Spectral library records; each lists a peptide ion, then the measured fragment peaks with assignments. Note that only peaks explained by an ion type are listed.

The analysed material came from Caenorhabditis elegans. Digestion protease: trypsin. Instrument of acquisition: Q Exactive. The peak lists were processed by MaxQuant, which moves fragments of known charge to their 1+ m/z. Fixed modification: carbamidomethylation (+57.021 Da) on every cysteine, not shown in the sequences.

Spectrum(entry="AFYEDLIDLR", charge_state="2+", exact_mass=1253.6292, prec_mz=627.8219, peaks={191.118: (100, "a2"), 219.113: (27, "b2"), 288.203: (73, "y2"), 516.318: (16, "y4"), 744.425: (18, "y6"), 873.467: (48, "y7"), 1036.532: (41, "y8")})
Assignment confidence: 99%

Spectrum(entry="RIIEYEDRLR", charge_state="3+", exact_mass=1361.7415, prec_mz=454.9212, peaks={175.119: (6, "y1"), 222.656: (3, "y3^2"), 426.223: (1, "y6^2"), 512.319: (8, "b4"), 542.311: (1, "y4-17"), 547.291: (3, "y8^2"), 559.329: (13, "y4"), 671.344: (3, "y5-17"), 1206.648: (6, "y9"), 1362.748: (100, "p")})
Assignment confidence: 99%

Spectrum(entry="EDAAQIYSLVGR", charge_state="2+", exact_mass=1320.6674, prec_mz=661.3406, peaks={175.118: (27, "y1"), 232.140: (12, "y2"), 298.103: (15, "b3-18"), 316.112: (16, "b3"), 331.206: (19, "y3"), 369.139: (29, "b4-18"), 694.386: (100, "y6"), 807.474: (69, "y7"), 935.541: (38, "y8"), 1006.564: (35, "y9")})
Assignment confidence: 99%

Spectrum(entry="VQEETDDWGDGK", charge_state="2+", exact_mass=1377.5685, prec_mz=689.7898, peaks={204.135: (20, "y2"), 211.107: (22, "b2-17"), 228.134: (65, "b2"), 376.179: (36, "y4"), 562.264: (36, "y5"), 631.252: (53, "y11-18^2"), 677.292: (19, "y6"), 893.354: (17, "y8"), 1151.445: (100, "y10")})
Assignment confidence: 99%